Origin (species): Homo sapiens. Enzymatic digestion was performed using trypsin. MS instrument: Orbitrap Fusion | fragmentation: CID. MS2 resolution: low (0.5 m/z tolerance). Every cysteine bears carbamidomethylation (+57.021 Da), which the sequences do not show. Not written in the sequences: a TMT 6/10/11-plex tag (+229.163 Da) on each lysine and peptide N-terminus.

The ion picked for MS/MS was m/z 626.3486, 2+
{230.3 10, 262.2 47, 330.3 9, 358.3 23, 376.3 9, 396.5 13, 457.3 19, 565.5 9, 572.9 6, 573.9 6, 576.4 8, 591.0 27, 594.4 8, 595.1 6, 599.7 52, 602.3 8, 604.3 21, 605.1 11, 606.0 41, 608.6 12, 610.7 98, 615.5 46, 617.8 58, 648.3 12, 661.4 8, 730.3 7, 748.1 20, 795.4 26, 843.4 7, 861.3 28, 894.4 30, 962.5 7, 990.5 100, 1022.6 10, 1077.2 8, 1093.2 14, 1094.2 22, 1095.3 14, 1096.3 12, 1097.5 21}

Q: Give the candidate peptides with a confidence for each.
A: QVFGSLESR
Confidence: 0.99
Close rivals: none in contention

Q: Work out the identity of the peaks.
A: 262.2: y2; 330.3: a1; 358.3: b1; 457.3: b2; 576.4: a3; 604.3: b3; 648.3: y6; 661.4: b4; 730.3: b5-18; 795.4: y7; 843.4: b6-18; 861.3: b6; 894.4: y8; 962.5: a7; 990.5: b7

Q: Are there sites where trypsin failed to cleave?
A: No site was missed.

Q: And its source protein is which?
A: Paraneoplastic antigen Ma2 (PNMA2, Q9UL42), residues 239 to 247.

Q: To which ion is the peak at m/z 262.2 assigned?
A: What appears at m/z 262.2 is y2, namely the last 2 residues (SR), charge 1+.

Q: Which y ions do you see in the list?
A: y2, y6, y7 and y8.